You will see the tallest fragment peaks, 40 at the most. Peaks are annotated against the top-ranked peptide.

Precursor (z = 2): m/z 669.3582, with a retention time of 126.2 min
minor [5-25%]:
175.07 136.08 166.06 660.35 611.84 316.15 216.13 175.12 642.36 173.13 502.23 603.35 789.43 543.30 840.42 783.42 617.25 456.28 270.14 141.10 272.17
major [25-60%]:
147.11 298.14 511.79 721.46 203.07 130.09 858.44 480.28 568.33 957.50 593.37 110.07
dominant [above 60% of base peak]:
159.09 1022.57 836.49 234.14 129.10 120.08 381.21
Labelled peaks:
mz,ion
120.08,immonium F
129.10,y1-18
130.09,y1-17
147.11,y1
159.09,immonium W
175.07,a2
203.07,b2
216.13,y2-18
234.14,y2
298.14,b3-18
316.15,b3
381.21,y3
456.28,internal DKLV
480.28,y4
502.23,b4
511.79,y8(2+)
543.30,internal LWDK
568.33,y9(2+)
593.37,y5
611.84,y10(2+)
617.25,b5
660.35,p-18(2+)
721.46,y6
836.49,y7
840.42,b7-18
858.44,b7
957.50,b8
1022.57,y8
Likeliest peptide: DSLWDKLVFSK
Confidence in the match: 0.99
PTMs: none
Monoisotopic mass: 1336.7027 Da
Precursor error: -0.6 ppm
Backbone bonds with an ion: 10 of 10
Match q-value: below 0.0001
Protein's organism: Mus musculus
Observed mass: 1336.702 Da

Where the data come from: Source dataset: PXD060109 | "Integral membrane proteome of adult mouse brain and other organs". Origin (species): Mus musculus. Recorded for this sample: genotype: wild type; material: intestine; extract: integral membrane fraction (carbonate-extracted); time: adult. Proteolysis: trypsin.